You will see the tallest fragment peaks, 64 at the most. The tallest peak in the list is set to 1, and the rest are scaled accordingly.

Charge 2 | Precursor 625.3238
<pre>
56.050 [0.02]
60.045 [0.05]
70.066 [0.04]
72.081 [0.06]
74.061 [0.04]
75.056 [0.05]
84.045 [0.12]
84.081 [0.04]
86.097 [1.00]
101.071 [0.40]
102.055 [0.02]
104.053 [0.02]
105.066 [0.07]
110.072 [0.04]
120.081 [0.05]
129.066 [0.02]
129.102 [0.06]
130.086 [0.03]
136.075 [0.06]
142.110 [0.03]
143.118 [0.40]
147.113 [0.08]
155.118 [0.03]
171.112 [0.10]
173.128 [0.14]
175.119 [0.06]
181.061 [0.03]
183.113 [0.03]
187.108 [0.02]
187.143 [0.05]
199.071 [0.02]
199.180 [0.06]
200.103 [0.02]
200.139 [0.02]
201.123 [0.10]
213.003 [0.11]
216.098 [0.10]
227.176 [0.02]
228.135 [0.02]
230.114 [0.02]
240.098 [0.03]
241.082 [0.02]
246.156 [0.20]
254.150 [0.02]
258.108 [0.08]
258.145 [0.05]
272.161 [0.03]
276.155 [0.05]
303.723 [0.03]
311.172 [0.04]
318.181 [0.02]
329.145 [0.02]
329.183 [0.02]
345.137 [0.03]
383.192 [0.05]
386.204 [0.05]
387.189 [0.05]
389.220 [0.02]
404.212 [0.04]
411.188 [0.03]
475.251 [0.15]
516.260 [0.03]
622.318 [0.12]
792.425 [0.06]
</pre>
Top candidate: LSQEGLFAQEK [confident]
Calculated mass: 1248.6350 Da; Precursor mass error: -1.6 ppm; Bond coverage: 8 of 10; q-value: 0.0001; Protein: Exodeoxyribonuclease 7 large subunit (xseA, A0ABM9MQI0); Taxon: Fructobacillus tropaeoli; Measured neutral mass: 1248.633 Da
Peak identities: 60.045 (immonium S), 84.045 (immonium E-H2O), 84.081 (immonium K-NH3), 86.097 (immonium L/I), 101.071 (immonium Q), 102.055 (immonium E), 120.081 (immonium F), 129.102 (y1-H2O), 130.086 (y1-NH3), 143.118 (int GL-CO), 147.113 (y1), 171.112 (int GL), 173.128 (a2), 183.113 (b2-H2O), 200.103 (int AQ), 201.123 (b2), 216.098 (int SQ), 230.114 (int QE-CO), 240.098 (int QE-H2O), 258.108 (int QE), 258.145 (y2-H2O), 276.155 (y2), 311.172 (b3-H2O), 318.181 (int GLF), 329.145 (int AQE), 329.183 (b3), 386.204 (y3-H2O), 387.189 (y3-NH3), 389.220 (int GLFA), 404.212 (y3), 475.251 (y4), 516.260 (y9-H2O^2), 622.318 (y5), 792.425 (y7)

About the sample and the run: The sample was taken from Fructobacillus tropaeoli. Recorded for this sample: strain: CRL 2034; material: cell-free extract; medium: MRSf; time: 24 h growth; extract: size-exclusion chromatography selenium peak fraction, trypsin digest. Peptides were generated by digestion with trypsin. Instrument used: Q Exactive HF. Fragmentation used: HCD.